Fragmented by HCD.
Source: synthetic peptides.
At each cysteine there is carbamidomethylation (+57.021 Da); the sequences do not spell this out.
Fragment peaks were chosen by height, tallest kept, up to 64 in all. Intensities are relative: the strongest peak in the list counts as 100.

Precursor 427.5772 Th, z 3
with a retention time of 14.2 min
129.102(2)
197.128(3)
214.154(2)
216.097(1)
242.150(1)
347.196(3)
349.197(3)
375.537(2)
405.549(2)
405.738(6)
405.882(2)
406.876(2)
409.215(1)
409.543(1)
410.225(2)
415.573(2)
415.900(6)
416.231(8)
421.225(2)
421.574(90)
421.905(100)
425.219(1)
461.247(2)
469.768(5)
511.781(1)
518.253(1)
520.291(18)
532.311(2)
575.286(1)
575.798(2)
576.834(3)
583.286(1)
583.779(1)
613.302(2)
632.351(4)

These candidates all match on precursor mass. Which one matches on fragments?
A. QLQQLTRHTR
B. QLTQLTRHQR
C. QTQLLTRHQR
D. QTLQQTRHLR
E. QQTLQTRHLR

Final answer: B, QLTQLTRHQR. Totals of matched b and y ions: 3 for A, 6 for B, 3 for C, 3 for D and 2 for E.

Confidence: near certain, 99%
Assigned peaks: 214.15 (a(2)); 242.15 (b(2)); 347.20 (y(8)^3); 349.20 (y(5)^2); 405.74 (y(6)^2); 421.57 (prec-18^3); 421.91 (prec-17^3); 469.77 (y(7)^2); 511.78 (y(8)-17^2); 520.29 (y(8)^2); 576.83 (y(9)^2)